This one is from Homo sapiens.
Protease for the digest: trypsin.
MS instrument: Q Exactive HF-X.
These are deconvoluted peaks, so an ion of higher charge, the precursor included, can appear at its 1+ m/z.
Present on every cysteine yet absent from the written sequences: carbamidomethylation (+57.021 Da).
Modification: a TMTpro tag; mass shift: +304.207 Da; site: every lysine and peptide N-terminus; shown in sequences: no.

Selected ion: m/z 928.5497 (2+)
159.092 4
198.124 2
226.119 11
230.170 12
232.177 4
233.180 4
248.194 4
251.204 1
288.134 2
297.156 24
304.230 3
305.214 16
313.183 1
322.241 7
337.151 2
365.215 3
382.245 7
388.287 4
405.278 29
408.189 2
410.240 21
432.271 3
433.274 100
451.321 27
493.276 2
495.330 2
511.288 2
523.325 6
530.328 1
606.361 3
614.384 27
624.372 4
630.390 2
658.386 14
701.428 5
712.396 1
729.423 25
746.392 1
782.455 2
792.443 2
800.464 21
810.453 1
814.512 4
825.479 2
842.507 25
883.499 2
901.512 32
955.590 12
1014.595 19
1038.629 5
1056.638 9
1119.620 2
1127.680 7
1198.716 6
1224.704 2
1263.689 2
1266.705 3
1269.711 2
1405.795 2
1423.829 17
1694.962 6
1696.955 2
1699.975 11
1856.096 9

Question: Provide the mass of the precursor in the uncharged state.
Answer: M = (m/z − 1.00728) × 2 = 1855.085 Da.

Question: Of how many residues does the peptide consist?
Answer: 10 residues long.

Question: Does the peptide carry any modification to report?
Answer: No modification to report.

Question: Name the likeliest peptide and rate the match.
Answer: QPQAIITWYK - 0.99

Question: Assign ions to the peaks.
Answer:
159.092 immonium W
198.124 int. PQ-CO
226.119 int. PQ
288.134 int. TW
297.156 int. PQA
305.214 cleaved tag
405.278 a1
410.240 int. PQAI
433.274 b1
451.321 y1
523.325 int. PQAII
530.328 b2
614.384 y2
624.372 int. PQAIIT
630.390 a3
658.386 b3
701.428 a4
712.396 b4-NH3
729.423 b4
782.455 y3-H2O
800.464 y3
814.512 a5
825.479 b5-NH3
842.507 b5
883.499 y4-H2O
901.512 y4
955.590 b6
1014.595 y5
1038.629 b7-H2O
1056.638 b7
1127.680 y6
1198.716 y7
1224.704 b8-H2O
1405.795 b9
1423.829 y9
1856.096 precursor

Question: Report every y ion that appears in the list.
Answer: y1, y2, y3, y4, y5, y6, y7 and y9.